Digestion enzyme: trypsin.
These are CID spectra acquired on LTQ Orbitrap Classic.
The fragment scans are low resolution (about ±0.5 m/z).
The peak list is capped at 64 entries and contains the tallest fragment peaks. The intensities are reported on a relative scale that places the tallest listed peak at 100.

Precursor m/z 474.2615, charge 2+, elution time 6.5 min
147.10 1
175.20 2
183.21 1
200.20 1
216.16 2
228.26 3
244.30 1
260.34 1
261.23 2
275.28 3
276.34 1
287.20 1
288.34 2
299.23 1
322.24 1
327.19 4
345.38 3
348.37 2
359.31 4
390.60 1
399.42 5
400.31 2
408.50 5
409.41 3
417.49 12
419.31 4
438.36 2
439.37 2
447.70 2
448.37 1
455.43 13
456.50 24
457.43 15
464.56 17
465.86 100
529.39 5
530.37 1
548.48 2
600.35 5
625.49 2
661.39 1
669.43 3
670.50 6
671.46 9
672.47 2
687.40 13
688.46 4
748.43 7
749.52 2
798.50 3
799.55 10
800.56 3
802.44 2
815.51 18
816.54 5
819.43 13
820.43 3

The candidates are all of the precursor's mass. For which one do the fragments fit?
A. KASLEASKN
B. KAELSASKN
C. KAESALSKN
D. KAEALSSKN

KASLEASKN, labeled A. Compare the matched b and y ions: 15 for A, 11 for B, 10 for C and 11 for D.

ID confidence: confident
Interpreted peaks: 400.31 = b4; 419.31 = y4; 529.39 = b5; 600.35 = b6; 669.43 = b7-H2O; 670.50 = b7-NH3; 687.40 = b7; 688.46 = b7 M+1; 748.43 = y7; 749.52 = y7 M+1; 798.50 = b8-NH3; 815.51 = b8; 816.54 = b8 M+1; 819.43 = y8; 820.43 = y8 M+1